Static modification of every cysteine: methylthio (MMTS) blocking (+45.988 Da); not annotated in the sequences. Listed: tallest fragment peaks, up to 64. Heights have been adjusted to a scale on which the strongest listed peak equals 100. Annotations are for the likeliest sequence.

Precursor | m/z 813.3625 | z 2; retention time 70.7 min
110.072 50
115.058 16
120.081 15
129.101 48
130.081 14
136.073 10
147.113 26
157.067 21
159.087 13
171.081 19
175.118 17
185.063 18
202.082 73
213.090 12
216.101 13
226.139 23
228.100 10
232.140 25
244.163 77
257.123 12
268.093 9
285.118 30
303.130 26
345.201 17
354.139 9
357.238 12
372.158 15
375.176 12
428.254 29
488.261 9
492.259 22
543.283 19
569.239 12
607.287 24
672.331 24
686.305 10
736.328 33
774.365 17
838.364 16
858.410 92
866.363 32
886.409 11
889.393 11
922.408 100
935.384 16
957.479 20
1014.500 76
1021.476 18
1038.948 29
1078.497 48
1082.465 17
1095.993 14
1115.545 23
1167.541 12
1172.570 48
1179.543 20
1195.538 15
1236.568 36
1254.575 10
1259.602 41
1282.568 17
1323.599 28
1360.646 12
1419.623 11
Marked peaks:
* 175.12 = y1 +R
* 232.14 = y2 +G
* 492.26 = y4 +M(+15.99)I
* 607.29 = y5 +D
* 736.33 = y6 +E
* 922.41 = y7 +W
* 1021.48 = y8 +V
* 1078.50 = y9 +G
* 1179.54 = y10 +T
* 1236.57 = y11 +G
* 1323.60 = y12 +S
* 202.08 = b2 +SN
* 303.13 = b3 +T
* 672.33 = y6-64
* 858.41 = y7-64
* 957.48 = y8-64
* 1014.50 = y9-64
* 1115.55 = y10-64
* 1172.57 = y11-64
* 1259.60 = y12-64
* 1360.65 = y13-64
* 285.12 = b3-18
* 686.31 = b8-18
Top candidate: SNTSGTGVWEDM(+15.99)IGR
Confidence in the match: 0.99
Next best: none in contention
PTMs: oxidation on M12 | Chemical formula: C66H104N20O26S | Precursor error: -2.9 ppm | Bond coverage: 12 of 14 | Measured neutral mass: 1624.710 Da | Stretches of unproven order: S1-N2, M12-I13

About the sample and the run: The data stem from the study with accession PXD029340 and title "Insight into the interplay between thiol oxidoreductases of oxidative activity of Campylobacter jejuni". The sample comes from Campylobacter jejuni subsp. jejuni 81116. Periplasmic extracts (TSE osmotic shock), TCA precipitation, TCEP reduction, MMTS blocking, trypsin digestion, Oasis SPE; nanoAcquity UPLC BEH C18 (160 min ACN gradient) coupled to Q Exactive; pooled samples also measured in three m/z ranges. Conditions of this sample: strain: 81116; genome: CP000814; material: cells; extract: periplasmic proteins (osmotic shock, TCA precipitation); medium: BHI with 5% fetal bovine serum; time: 16-18 h; setting: microaerobic, 37 °C. The protease used was trypsin. These spectra were measured on Q Exactive.